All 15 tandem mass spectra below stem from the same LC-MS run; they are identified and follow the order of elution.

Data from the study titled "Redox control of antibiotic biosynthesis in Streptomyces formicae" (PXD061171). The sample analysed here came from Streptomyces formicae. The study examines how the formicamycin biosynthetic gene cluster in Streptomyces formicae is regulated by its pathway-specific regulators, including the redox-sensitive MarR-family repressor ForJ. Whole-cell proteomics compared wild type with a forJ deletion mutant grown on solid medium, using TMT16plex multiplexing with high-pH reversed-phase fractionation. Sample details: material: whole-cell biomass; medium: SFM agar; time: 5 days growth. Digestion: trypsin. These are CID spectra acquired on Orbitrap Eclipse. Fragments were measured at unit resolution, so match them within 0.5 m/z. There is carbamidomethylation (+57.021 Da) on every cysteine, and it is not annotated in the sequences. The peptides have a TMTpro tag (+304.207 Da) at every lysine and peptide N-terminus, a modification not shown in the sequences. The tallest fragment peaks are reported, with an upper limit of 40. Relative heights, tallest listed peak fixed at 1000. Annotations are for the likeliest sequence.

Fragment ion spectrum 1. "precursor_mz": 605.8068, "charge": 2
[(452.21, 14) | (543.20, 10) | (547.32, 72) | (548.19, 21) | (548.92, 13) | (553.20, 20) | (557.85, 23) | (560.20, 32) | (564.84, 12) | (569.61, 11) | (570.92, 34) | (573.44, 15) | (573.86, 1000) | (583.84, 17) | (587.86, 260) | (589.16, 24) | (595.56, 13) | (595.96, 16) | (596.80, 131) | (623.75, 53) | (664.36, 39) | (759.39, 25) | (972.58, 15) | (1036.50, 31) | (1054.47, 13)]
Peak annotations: 596.80 -> parent-H2O²⁺; 547.32 -> y5; 664.36 -> b3; 1036.50 -> b7; 759.39 -> y7; 548.19 -> y5 13C; 452.21 -> b1
Call: M[+15.9949]PDSVADR
Conf.: probable, 90%
Monoisotopic mass: 1209.5984 Da; Bond coverage: 3 of 7

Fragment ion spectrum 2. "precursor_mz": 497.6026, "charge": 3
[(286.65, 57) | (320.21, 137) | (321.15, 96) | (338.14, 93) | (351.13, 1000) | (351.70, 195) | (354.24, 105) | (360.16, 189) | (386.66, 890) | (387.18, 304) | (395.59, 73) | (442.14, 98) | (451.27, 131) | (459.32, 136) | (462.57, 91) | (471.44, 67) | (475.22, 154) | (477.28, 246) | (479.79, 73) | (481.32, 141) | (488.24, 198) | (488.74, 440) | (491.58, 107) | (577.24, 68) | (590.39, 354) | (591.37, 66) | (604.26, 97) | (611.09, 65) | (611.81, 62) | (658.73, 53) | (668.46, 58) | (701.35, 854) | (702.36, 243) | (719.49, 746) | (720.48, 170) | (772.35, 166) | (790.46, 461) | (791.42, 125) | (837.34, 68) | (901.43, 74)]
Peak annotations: 351.13 -> y5²⁺; 386.66 -> y6²⁺; 701.35 -> y5; 719.49 -> b4; 790.46 -> b5; 590.39 -> b3; 477.28 -> b2; 702.36 -> y5 13C; 360.16 -> b4²⁺; 720.48 -> b4 13C; 772.35 -> y6; 475.22 -> y3; 320.21 -> y2-H2O; 459.32 -> b2-H2O; 451.27 -> y7²⁺; 791.42 -> b5 13C; 491.58 -> parent-H2O³⁺; 604.26 -> y4; 338.14 -> y2; 901.43 -> y7; 395.59 -> b5²⁺; 577.24 -> b8²⁺; 591.37 -> b3 13C; 658.73 -> b9²⁺
Call: ATLEAPEHYR
Conf.: confident, 99%
Monoisotopic mass: 1489.7850 Da; Bond coverage: 8 of 9

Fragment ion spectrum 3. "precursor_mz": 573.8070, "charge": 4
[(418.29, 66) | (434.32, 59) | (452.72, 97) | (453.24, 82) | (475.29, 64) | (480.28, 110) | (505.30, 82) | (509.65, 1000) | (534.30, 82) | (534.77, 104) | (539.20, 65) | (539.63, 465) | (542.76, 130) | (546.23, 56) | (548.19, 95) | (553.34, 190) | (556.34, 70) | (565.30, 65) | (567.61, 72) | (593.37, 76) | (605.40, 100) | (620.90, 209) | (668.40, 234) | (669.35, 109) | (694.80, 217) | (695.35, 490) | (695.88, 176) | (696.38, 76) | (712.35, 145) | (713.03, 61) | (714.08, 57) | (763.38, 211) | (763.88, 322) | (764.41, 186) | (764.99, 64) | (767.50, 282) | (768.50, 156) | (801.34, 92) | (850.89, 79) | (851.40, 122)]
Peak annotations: 509.65 -> y14³⁺; 695.35 -> y13²⁺; 763.88 -> y14²⁺; 767.50 -> b4; 668.40 -> b3; 768.50 -> b4 13C; 480.28 -> y4; 669.35 -> b3 13C; 452.72 -> b5²⁺; 505.30 -> b2; 593.37 -> y5; 475.29 -> y9²⁺; 434.32 -> b1
Call: EAYVHGERPGEAVITGFR
Conf.: confident, 99%
Monoisotopic mass: 2291.1983 Da; Bond coverage: 8 of 17

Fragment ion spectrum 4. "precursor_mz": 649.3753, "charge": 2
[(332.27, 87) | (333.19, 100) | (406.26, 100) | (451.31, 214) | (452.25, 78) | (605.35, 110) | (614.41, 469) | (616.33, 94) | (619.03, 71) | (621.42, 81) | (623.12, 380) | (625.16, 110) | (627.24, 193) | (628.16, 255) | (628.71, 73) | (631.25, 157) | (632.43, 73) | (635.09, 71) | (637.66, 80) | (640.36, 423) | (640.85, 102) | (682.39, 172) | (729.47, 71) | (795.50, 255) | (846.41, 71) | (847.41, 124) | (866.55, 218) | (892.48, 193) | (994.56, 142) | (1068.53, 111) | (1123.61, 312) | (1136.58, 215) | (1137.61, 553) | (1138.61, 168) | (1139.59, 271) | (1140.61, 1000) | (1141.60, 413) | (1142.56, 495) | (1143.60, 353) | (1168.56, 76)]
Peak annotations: 640.36 -> parent-H2O²⁺; 1123.61 -> b7; 795.50 -> b4; 866.55 -> b5; 892.48 -> y7; 682.39 -> b3; 994.56 -> b6; 406.26 -> b1; 616.33 -> y5; 729.47 -> y6
Call: TYLLAQER
Conf.: confident, 99%
Monoisotopic mass: 1296.7362 Da; Bond coverage: 7 of 7

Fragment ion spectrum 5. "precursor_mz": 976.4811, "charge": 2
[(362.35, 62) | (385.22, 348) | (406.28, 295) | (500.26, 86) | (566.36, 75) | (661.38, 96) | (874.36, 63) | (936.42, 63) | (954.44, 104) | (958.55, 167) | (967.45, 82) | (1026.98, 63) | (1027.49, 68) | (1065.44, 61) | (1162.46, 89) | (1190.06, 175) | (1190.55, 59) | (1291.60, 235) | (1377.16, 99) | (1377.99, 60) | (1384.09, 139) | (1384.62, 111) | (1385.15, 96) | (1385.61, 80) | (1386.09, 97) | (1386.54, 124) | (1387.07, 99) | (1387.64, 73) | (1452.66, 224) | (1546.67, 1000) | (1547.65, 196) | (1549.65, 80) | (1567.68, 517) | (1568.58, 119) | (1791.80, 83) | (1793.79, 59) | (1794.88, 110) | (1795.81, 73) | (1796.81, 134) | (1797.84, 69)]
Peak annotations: 1546.67 -> y14; 1567.68 -> b12; 385.22 -> y3; 406.28 -> b1; 1291.60 -> y11; 1452.66 -> b11; 1547.65 -> y14 13C; 1568.58 -> b12 13C; 661.38 -> b4; 500.26 -> y4; 967.45 -> parent-H2O²⁺; 1549.65 -> b12-H2O; 936.42 -> y8; 1065.44 -> y9
Call: TPGTPEESFSDDPLR
Conf.: probable, 90%
Monoisotopic mass: 1950.9495 Da; Bond coverage: 6 of 14

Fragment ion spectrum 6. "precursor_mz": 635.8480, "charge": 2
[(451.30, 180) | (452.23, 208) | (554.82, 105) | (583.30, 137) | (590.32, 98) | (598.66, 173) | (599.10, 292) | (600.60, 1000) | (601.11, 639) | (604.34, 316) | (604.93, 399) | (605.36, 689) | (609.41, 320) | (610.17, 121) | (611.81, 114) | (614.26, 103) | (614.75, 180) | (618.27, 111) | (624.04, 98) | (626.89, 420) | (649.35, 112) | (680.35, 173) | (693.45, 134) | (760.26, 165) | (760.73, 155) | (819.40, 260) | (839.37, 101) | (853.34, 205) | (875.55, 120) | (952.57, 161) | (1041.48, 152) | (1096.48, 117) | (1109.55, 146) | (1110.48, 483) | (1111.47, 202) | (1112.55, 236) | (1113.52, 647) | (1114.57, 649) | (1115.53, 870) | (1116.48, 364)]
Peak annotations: 626.89 -> parent-H2O²⁺; 604.34 -> b3-H2O; 819.40 -> y8; 452.23 -> b1; 853.34 -> b5; 952.57 -> b6; 693.45 -> b4; 1096.48 -> b8; 649.35 -> y6
Call: FGLACVGSR
Conf.: probable, 90%
Monoisotopic mass: 1269.6824 Da; Bond coverage: 6 of 8

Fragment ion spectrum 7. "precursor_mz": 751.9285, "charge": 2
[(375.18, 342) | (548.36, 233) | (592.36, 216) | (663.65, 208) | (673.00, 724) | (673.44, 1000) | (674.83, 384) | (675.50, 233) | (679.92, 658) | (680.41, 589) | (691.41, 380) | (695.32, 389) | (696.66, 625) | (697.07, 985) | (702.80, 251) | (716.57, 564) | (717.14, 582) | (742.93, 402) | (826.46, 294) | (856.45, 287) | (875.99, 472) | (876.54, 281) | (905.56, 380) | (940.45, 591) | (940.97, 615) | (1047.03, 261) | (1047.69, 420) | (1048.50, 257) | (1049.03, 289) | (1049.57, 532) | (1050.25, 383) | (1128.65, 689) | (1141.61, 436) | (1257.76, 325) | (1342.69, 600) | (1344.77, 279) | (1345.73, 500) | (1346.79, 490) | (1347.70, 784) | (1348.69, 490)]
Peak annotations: 1128.65 -> b9; 716.57 -> y6; 1141.61 -> y11; 742.93 -> parent-H2O²⁺; 375.18 -> y3; 1257.76 -> b10
Call: GPAGTVLLDEAR
Conf.: probable, 90%
Monoisotopic mass: 1501.8425 Da; Bond coverage: 4 of 11

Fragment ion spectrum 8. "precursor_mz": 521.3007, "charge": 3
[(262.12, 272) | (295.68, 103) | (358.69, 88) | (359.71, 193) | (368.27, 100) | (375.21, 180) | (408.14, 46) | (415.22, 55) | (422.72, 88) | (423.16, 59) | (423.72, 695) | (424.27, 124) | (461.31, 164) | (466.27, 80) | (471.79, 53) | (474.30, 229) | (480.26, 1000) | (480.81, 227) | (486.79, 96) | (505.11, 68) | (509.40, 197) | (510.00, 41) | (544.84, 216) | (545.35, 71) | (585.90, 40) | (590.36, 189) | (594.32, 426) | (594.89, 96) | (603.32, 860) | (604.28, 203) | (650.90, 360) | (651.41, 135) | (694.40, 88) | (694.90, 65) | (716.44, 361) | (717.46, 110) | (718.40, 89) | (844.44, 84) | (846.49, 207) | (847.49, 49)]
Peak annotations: 480.26 -> b6²⁺; 603.32 -> y5; 423.72 -> b5²⁺; 594.32 -> b8²⁺; 716.44 -> y6; 650.90 -> b9²⁺; 262.12 -> y2; 474.30 -> y4; 544.84 -> b7²⁺; 846.49 -> b5; 604.28 -> y5 13C; 590.36 -> b3; 375.21 -> y3; 461.31 -> b2; 717.46 -> y6 13C; 486.79 -> y8²⁺; 694.40 -> b10²⁺; 358.69 -> y6²⁺; 422.72 -> y7²⁺; 844.44 -> y7; 847.49 -> b5 13C
Call: GVEQQIEVLSR
Conf.: confident, 99%
Monoisotopic mass: 1560.8796 Da; Bond coverage: 9 of 10

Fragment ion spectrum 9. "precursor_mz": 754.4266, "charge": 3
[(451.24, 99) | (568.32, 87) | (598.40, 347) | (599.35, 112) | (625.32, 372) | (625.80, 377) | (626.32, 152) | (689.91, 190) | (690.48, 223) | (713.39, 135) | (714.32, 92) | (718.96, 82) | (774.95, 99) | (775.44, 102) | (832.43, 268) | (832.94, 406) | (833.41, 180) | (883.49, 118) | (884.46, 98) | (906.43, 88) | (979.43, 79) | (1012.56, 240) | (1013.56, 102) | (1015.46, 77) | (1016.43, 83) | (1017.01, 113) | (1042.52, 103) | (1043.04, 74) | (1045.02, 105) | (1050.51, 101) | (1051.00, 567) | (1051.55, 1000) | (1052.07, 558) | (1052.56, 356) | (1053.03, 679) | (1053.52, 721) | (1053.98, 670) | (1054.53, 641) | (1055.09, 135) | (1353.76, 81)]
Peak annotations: 832.94 -> b9²⁺; 625.80 -> b5²⁺; 598.40 -> y2; 1012.56 -> y6; 689.91 -> b6²⁺; 713.39 -> y3; 883.49 -> y5; 599.35 -> y2 13C; 1013.56 -> y6 13C; 451.24 -> y1; 774.95 -> b8²⁺; 906.43 -> b10²⁺; 568.32 -> b4²⁺
Call: SFYKDEGIDFK
Conf.: confident, 99%
Monoisotopic mass: 2260.2561 Da; Bond coverage: 6 of 10

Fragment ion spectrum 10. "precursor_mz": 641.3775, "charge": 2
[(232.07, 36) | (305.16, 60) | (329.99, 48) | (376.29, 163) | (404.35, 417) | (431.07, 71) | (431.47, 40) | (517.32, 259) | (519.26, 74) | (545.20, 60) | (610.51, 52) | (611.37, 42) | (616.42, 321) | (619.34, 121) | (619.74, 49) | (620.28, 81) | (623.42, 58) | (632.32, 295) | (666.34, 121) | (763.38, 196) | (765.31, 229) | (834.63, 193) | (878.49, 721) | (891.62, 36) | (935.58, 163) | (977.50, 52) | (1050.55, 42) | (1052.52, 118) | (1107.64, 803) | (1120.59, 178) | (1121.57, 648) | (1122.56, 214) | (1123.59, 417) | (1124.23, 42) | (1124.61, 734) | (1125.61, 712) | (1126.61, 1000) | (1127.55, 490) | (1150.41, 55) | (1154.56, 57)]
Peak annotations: 1107.64 -> b8; 878.49 -> y8; 404.35 -> b1; 616.42 -> b3; 632.32 -> parent-H2O²⁺; 517.32 -> b2; 765.31 -> y7; 763.38 -> b4; 834.63 -> b5; 935.58 -> b6; 376.29 -> a1; 666.34 -> y6; 519.26 -> y5
Call: VLVFATGDR
Conf.: confident, 99%
Monoisotopic mass: 1280.7413 Da; Bond coverage: 7 of 8

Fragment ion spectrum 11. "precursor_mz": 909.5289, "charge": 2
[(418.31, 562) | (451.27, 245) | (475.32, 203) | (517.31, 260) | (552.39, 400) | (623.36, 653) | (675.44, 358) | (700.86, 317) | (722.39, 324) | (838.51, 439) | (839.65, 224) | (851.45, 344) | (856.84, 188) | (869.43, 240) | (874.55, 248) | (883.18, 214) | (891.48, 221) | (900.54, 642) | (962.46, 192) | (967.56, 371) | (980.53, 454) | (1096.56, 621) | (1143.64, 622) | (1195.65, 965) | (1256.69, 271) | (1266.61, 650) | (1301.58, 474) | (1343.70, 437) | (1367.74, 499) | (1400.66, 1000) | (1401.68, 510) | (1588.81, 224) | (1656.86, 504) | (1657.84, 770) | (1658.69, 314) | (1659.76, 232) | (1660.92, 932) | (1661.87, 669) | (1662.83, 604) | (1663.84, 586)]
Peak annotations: 1195.65 -> b8; 623.36 -> y3; 1266.61 -> b9; 900.54 -> parent-H2O²⁺; 1143.64 -> y7; 1096.56 -> b7; 1367.74 -> b10; 980.53 -> y6; 838.51 -> b5; 1343.70 -> y9; 552.39 -> y2; 967.56 -> b6; 675.44 -> b4; 851.45 -> y5; 722.39 -> y4; 1256.69 -> y8; 451.27 -> y1; 839.65 -> b5 13C; 475.32 -> b2; 962.46 -> y6-H2O
Call: GLSLYEEVATK
Conf.: confident, 99%
Monoisotopic mass: 1817.0432 Da; Bond coverage: 9 of 10

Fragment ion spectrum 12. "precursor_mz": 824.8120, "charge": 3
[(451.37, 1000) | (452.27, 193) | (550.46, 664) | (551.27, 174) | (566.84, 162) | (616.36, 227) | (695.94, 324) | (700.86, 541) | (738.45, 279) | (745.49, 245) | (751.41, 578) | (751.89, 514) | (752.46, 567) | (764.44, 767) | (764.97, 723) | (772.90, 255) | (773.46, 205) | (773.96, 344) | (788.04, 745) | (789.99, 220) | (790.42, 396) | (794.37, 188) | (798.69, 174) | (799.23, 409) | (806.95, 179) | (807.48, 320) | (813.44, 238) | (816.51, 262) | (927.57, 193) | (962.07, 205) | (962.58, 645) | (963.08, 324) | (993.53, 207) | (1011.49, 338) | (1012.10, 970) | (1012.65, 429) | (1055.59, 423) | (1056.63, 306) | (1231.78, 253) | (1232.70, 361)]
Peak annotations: 451.37 -> y1; 764.44 -> y4; 550.46 -> y2; 1055.59 -> y7; 1011.49 -> b18²⁺; 1056.63 -> y7 13C; 816.51 -> b5; 1231.78 -> b10; 616.36 -> b10²⁺; 773.46 -> b14²⁺; 962.07 -> b17²⁺; 927.57 -> y5; 452.27 -> y1 13C; 551.27 -> y2 13C; 566.84 -> b9²⁺
Call: ADLIVTTGGVSVGAYDVVK
Conf.: probable, 85%
Other possibilities: ADLLVTTGGVSVGAYDVVK (unlikely, 5%)
The I/L forms fit the peaks equally well.
Monoisotopic mass: 2471.4132 Da; Bond coverage: 8 of 18

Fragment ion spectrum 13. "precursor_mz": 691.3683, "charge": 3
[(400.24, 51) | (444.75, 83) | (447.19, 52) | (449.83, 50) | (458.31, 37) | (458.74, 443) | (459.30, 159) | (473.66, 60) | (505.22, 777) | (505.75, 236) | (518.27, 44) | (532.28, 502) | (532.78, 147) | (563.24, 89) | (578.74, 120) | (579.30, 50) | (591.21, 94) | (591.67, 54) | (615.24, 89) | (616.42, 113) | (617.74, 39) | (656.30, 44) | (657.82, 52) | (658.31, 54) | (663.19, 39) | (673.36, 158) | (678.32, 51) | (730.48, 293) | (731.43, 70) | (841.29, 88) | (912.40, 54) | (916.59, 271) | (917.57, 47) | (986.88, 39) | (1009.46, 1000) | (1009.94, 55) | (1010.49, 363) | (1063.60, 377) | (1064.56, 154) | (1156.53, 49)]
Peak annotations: 1009.46 -> y9; 505.22 -> y9²⁺; 532.28 -> b6²⁺; 458.74 -> b5²⁺; 1063.60 -> b6; 730.48 -> b4; 916.59 -> b5; 1064.56 -> b6 13C; 578.74 -> y10²⁺; 616.42 -> b3; 563.24 -> y5; 841.29 -> y7; 731.43 -> b4 13C; 912.40 -> y8; 678.32 -> y6; 1156.53 -> y10; 917.57 -> b5 13C
Call: VLVNWFPAYDPAYGR
Conf.: confident, 99%
Monoisotopic mass: 2071.0852 Da; Bond coverage: 8 of 14

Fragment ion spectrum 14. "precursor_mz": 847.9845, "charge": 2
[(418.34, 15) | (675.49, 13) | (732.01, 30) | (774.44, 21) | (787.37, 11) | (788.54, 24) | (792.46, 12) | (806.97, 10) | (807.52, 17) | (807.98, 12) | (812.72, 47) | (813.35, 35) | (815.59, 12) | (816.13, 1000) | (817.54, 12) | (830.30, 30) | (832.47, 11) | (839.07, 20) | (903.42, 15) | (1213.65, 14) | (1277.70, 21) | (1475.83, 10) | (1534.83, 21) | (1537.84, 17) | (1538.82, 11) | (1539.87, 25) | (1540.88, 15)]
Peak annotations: 1277.70 -> y11; 774.44 -> b4-H2O; 418.34 -> b1; 792.46 -> b4
Call: LM[+15.9949]NLALCLLGTR
Conf.: probable, 90%
Monoisotopic mass: 1693.9544 Da; Bond coverage: 2 of 11

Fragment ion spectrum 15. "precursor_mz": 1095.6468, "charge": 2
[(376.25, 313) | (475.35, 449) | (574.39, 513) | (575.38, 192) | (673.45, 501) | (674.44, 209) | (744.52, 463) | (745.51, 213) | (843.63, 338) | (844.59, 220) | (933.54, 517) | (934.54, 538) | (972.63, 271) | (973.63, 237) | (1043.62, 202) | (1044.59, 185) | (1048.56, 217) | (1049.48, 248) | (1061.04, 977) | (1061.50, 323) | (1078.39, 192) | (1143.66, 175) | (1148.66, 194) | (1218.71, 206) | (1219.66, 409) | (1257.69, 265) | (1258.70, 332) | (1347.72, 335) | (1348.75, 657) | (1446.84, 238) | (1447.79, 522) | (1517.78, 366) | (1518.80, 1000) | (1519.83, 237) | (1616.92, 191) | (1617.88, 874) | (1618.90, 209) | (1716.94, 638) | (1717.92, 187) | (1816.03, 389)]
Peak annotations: 933.54 -> y8; 574.39 -> b3; 673.45 -> b4; 744.52 -> b5; 475.35 -> b2; 1517.78 -> y14; 843.63 -> b6; 1347.72 -> y12; 376.25 -> b1; 972.63 -> b7; 1257.69 -> b10; 1446.84 -> y13; 844.59 -> b6 13C; 1048.56 -> y9; 745.51 -> b5 13C; 674.44 -> b4 13C; 1218.71 -> y11; 1043.62 -> b8; 575.38 -> b3 13C; 1616.92 -> y15
Call: AVVVAVEAVDSVLQLAFR
Conf.: confident, 99%
Monoisotopic mass: 2189.2744 Da; Bond coverage: 10 of 17